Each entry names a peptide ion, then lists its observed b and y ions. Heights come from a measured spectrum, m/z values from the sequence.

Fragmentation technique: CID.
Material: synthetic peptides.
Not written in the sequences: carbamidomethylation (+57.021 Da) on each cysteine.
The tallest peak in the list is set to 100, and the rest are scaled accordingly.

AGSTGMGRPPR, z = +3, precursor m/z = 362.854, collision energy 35
(129.066,6) "b2"
(175.119,1) "y1"
(185.116,1) "y3++"
(216.098,3) "b3"
(263.166,1) "y4++"
(272.172,1) "y2"
(291.677,4) "y5++"
(317.146,2) "b4"
(357.197,100) "y6++"
(359.669,1) "b8++"
(369.224,6) "y3"
(385.708,32) "y7++"
(436.232,19) "y8++"
(456.721,1) "b10++"
(479.748,78) "y9++"
(505.208,1) "b6"
(508.259,31) "y10++"
(525.326,1) "y4"
(562.229,1) "b7"
(582.347,1) "y5"
(718.330,1) "b8"

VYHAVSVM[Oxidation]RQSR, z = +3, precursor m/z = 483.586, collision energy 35
(175.119,1) "y1"
(195.608,1) "y3++"
(200.603,1) "b3++"
(236.121,1) "b4++"
(262.151,1) "y2"
(263.139,3) "b2"
(285.655,1) "b5++"
(329.171,1) "b6++"
(347.177,1) "y5++"
(378.706,1) "b7++"
(390.210,2) "y3"
(396.711,100) "y6++"
(400.198,14) "b3"
(440.227,5) "y7++"
(452.223,4) "b8++"
(471.235,11) "b4"
(489.761,4) "y8++"
(525.280,29) "y9++"
(530.274,1) "b9++"
(546.311,1) "y4"
(570.303,3) "b5"
(593.809,35) "y10++"
(594.303,30) "b10++"
(637.819,1) "b11++"
(657.336,1) "b6"
(675.341,6) "y11++"
(693.346,1) "y5"
(756.404,1) "b7"
(792.414,1) "y6"
(879.447,1) "y7"
(903.439,1) "b8"

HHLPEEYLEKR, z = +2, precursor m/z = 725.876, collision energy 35
(275.125,31) "b2"
(303.214,9) "y2"
(372.177,2) "b6++"
(388.209,14) "b3"
(419.227,1) "y6++"
(432.257,1) "y3"
(485.262,1) "b4"
(510.251,1) "b8++"
(532.275,1) "y8++"
(545.341,1) "y4"
(574.772,1) "b9++"
(588.817,3) "y9++"
(614.305,2) "b5"
(657.346,72) "y10++"
(708.404,49) "y5"
(743.347,3) "b6"
(837.446,5) "y6"
(906.410,1) "b7"
(966.489,2) "y7"
(1019.495,1) "b8"
(1063.542,100) "y8"
(1148.537,10) "b9"
(1176.626,65) "y9"
(1276.632,6) "b10"
(1313.685,2) "y10"

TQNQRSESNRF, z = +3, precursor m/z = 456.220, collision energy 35
(166.086,1) "y1"
(230.114,10) "b2"
(262.135,1) "y4++"
(314.662,1) "b5++"
(322.187,1) "y2"
(344.156,1) "b3"
(358.178,1) "b6++"
(370.172,1) "y6++"
(422.699,6) "b7++"
(448.223,4) "y7++"
(466.215,1) "b8++"
(472.215,1) "b4"
(512.252,5) "y8++"
(523.237,5) "b9++"
(523.262,5) "y4"
(569.273,100) "y9++"
(601.287,1) "b10++"
(628.316,1) "b5"
(633.303,6) "y10++"
(652.305,1) "y5"
(715.348,1) "b6"
(739.337,1) "y6"
(844.391,1) "b7"

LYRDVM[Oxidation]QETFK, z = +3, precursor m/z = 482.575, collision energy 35
(147.113,2) "y1"
(198.118,1) "y3++"
(217.132,1) "b3++"
(262.639,1) "y4++"
(274.645,3) "b4++"
(277.155,5) "b2"
(294.181,4) "y2"
(324.179,4) "b5++"
(326.669,1) "y5++"
(395.229,18) "y3"
(397.697,32) "b6++"
(400.186,16) "y6++"
(433.256,2) "b3"
(449.721,33) "y7++"
(461.726,96) "b7++"
(507.234,2) "y8++"
(524.271,16) "y4"
(526.247,8) "b8++"
(548.283,20) "b4"
(576.771,16) "b9++"
(585.285,89) "y9++"
(647.351,17) "b5"
(650.306,2) "b10++"
(652.330,54) "y5"
(666.816,100) "y10++"
(794.387,7) "b6"
(799.365,9) "y6"
(898.434,1) "y7"
(922.445,1) "b7"
(1013.461,1) "y8"
(1051.488,1) "b8"
(1152.535,1) "b9"

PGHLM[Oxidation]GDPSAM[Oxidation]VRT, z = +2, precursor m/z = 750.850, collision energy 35
(276.167,2) "y2"
(292.140,5) "b3"
(375.235,2) "y3"
(389.200,1) "y7++"
(405.224,9) "b4"
(475.224,1) "y9++"
(490.219,1) "b10++"
(522.270,2) "y4"
(552.260,5) "b5"
(563.736,2) "b11++"
(593.308,2) "y5"
(605.284,2) "y11++"
(609.281,3) "b6"
(613.271,1) "b12++"
(673.813,33) "y12++"
(680.340,2) "y6"
(691.321,9) "b13++"
(702.324,5) "y13++"
(724.308,80) "b7"
(777.392,100) "y7"
(821.361,1) "b8"
(892.419,3) "y8"
(908.393,1) "b9"
(949.441,14) "y9"
(979.430,2) "b10"
(1096.476,12) "y10"
(1126.466,1) "b11"
(1209.560,6) "y11"
(1225.534,2) "b12"
(1346.619,1) "y12"

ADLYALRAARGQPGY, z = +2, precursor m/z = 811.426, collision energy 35
(239.103,1) "y2"
(300.155,1) "b3"
(336.155,3) "y3"
(402.224,1) "b7++"
(410.209,1) "y8++"
(463.219,1) "b4"
(464.214,1) "y4"
(473.261,1) "b9++"
(488.260,1) "y9++"
(521.235,1) "y5"
(534.256,1) "b5"
(544.802,1) "y10++"
(551.312,2) "b10++"
(580.320,1) "y11++"
(643.852,4) "b12++"
(647.340,1) "b6"
(661.852,1) "y12++"
(677.337,1) "y6"
(718.394,100) "y13++"
(720.889,3) "b14++"
(748.374,1) "y7"
(775.907,1) "y14++"
(803.441,1) "b7"
(819.411,3) "y8"
(874.478,1) "b8"
(945.515,1) "b9"
(975.512,1) "y9"
(1088.596,1) "y10"
(1101.616,1) "b10"
(1158.638,1) "b11"
(1159.633,1) "y11"
(1286.696,1) "b12"

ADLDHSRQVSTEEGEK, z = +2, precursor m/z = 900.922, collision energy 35
(333.177,7) "y3"
(462.219,11) "y4"
(462.220,11) "b8++"
(511.754,1) "b9++"
(555.270,3) "b10++"
(591.262,7) "y5"
(625.305,3) "y11++"
(639.273,4) "b6"
(670.315,3) "b12++"
(692.310,5) "y6"
(693.834,81) "y12++"
(734.837,15) "b13++"
(751.348,3) "y13++"
(763.348,19) "b14++"
(779.342,15) "y7"
(795.374,4) "b7"
(807.890,100) "y14++"
(827.869,26) "b15++"
(865.403,8) "y15++"
(878.410,12) "y8"
(1006.469,3) "y9"
(1022.501,20) "b9"
(1109.533,5) "b10"
(1162.570,1) "y10"
(1210.581,3) "b11"
(1249.602,4) "y11"
(1339.624,18) "b12"
(1468.666,22) "b13"
(1525.688,2) "b14"
(1654.730,3) "b15"

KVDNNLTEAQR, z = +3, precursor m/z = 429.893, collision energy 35
(172.102,1) "b3++"
(175.119,4) "y1"
(187.611,1) "y3++"
(228.171,1) "b2"
(229.124,1) "b4++"
(252.132,5) "y4++"
(286.145,6) "b5++"
(303.178,35) "y2"
(342.687,62) "b6++"
(343.198,25) "b3"
(359.198,3) "y6++"
(374.215,27) "y3"
(393.211,96) "b7++"
(416.220,1) "y7++"
(457.241,1) "b4"
(457.733,13) "b8++"
(473.241,1) "y8++"
(493.251,7) "b9++"
(503.257,61) "y4"
(530.755,1) "y9++"
(557.280,4) "b10++"
(571.283,65) "b5"
(580.289,2) "y10++"
(604.305,100) "y5"
(684.367,18) "b6"
(717.389,1) "y6"
(785.415,6) "b7"
(914.458,1) "b8"
(985.495,1) "b9"

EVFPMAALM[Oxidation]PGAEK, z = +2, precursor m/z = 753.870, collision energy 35
(229.118,2) "b2"
(276.155,2) "y2"
(347.193,1) "y3"
(376.187,7) "b3"
(404.214,1) "y4"
(452.234,1) "y9++"
(473.239,1) "b4"
(501.267,54) "y5"
(566.280,100) "y11++"
(604.280,3) "b5"
(639.815,82) "y12++"
(648.302,23) "y6"
(675.317,10) "b6"
(689.349,1) "y13++"
(746.354,4) "b7"
(761.386,15) "y7"
(832.423,30) "y8"
(859.438,13) "b8"
(903.460,17) "y9"
(1006.474,31) "b9"
(1034.501,4) "y10"
(1103.526,1) "b10"
(1131.554,62) "y11"
(1160.548,1) "b11"
(1231.585,4) "b12"
(1278.622,5) "y12"
(1360.628,2) "b13"

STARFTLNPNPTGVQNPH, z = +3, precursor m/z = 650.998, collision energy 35
(184.090,1) "y3++"
(189.087,1) "b2"
(248.119,1) "y4++"
(253.130,6) "y2"
(260.124,1) "b3"
(282.150,1) "b5++"
(297.653,1) "y5++"
(326.164,2) "y6++"
(332.674,1) "b6++"
(367.172,4) "y3"
(376.688,1) "y7++"
(389.216,1) "b7++"
(416.225,17) "b4"
(425.214,54) "y8++"
(446.238,8) "b8++"
(482.236,1) "y9++"
(495.231,19) "y4"
(530.762,83) "y10++"
(551.786,44) "b10++"
(563.294,2) "b5"
(587.784,16) "y11++"
(594.299,8) "y5"
(600.312,5) "b11++"
(651.321,1) "y6"
(664.341,3) "b6"
(679.347,2) "b13++"
(728.881,10) "b14++"
(752.369,8) "y7"
(768.384,1) "y14++"
(777.425,17) "b7"
(792.910,4) "b15++"
(846.434,1) "y15++"
(849.421,96) "y8"
(881.953,2) "y16++"
(891.468,100) "b8"
(898.458,46) "b17++"
(932.477,1) "y17++"
(963.464,2) "y9"
(988.521,1) "b9"
(1060.517,4) "y10"
(1102.564,28) "b10"
(1300.664,1) "b12"
(1357.686,1) "b13"
(1456.754,1) "b14"

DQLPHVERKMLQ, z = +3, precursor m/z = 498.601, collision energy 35
(147.076,2) "y1"
(244.093,31) "b2"
(260.152,1) "y4++"
(260.160,1) "y2"
(296.148,1) "b5++"
(338.202,1) "y5++"
(357.177,9) "b3"
(391.201,1) "y3"
(402.723,2) "y6++"
(410.203,1) "b7++"
(452.258,4) "y7++"
(454.230,18) "b4"
(519.296,1) "y4"
(520.787,8) "y8++"
(552.301,2) "b9++"
(569.313,82) "y9++"
(591.289,2) "b5"
(617.822,12) "b10++"
(625.856,100) "y10++"
(674.364,19) "b11++"
(675.397,14) "y5"
(689.885,1) "y11++"
(690.357,1) "b6"
(804.440,1) "y6"
(819.400,1) "b7"
(903.508,1) "y7"
(975.501,1) "b8"
(1040.567,1) "y8"